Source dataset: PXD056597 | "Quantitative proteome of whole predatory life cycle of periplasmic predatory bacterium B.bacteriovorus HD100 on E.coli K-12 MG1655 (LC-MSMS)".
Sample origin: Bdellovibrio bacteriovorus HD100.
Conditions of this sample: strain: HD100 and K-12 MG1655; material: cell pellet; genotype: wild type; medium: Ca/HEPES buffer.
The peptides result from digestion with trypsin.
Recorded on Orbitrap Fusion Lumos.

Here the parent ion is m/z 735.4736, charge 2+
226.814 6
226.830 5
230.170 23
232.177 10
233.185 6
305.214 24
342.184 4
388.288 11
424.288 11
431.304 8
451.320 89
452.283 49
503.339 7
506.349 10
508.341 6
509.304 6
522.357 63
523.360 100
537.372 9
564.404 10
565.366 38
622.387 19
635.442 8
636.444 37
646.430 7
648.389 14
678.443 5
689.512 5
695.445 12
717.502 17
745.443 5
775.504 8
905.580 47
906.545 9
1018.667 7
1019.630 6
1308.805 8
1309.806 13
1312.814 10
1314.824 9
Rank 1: (tmtpro)-FIPLMIK(tmtpro) - 0.95
Molecular formula: C59[13C]14H122N10[15N]4O14S | Precursor mass error: -0.7 ppm | Explained intensity: 43% | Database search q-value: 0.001 | Source protein: dTDP-glucose 4,6-dehydratase (rmlB, Q6MLY4) | Location: 201-207 | Protein's organism: Bdellovibrio bacteriovorus
Labelled peaks:
| m/z | ion |
|---|---|
| 305.214 | intact tag |
| 342.184 | internal PLM |
| 424.288 | a1 |
| 451.320 | y1 |
| 452.283 | b1 |
| 537.372 | a2 |
| 564.404 | y2 |
| 565.366 | b2 |
| 695.445 | y3 |
| 775.504 | b4 |
| 905.580 | y5 |
| 906.545 | b5 |
| 1018.667 | y6 |
| 1019.630 | b6 |